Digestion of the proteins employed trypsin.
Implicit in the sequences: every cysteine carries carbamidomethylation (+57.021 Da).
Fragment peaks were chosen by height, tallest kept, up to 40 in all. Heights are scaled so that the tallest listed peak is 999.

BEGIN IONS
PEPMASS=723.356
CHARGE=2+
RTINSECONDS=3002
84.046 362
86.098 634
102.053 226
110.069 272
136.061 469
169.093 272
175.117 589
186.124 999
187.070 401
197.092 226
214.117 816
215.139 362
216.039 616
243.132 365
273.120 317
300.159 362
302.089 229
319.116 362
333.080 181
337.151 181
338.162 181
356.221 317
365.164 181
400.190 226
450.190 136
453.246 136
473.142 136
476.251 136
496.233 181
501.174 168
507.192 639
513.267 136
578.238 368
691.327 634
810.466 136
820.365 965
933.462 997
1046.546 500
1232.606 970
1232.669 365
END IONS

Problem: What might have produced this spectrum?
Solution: NVGEILELAGCDR [99%]

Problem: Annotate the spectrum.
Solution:
  175.117 y1
  450.190 y3
  507.192 y4
  578.238 y5
  691.327 y6
  820.365 y7
  933.462 y8
  1046.546 y9
  1232.606 y11
  214.117 b2
  400.190 b4
  513.267 b5
  273.120 y2-NH3
  337.151 y6-H2O(2+)
  197.092 b2-NH3
  496.233 b5-NH3
  186.124 a2
  187.070 internal GE
  215.139 internal EI-CO
  243.132 internal EI
  300.159 internal GEI
  356.221 internal EIL
  84.046 immonium E-H2O
  86.098 immonium L/I
  102.053 immonium E

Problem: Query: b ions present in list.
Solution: b2, b4 and b5.

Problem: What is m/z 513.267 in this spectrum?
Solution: That peak, m/z 513.267, is b5: the first 5 residues (NVGEI), charge 1+.

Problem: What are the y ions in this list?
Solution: y1, y3, y4, y5, y6, y7, y8, y9 and y11.

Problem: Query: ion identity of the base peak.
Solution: m/z 186.124 is assigned as a2, that is, the first 2 residues (NV), charge 1+, minus CO.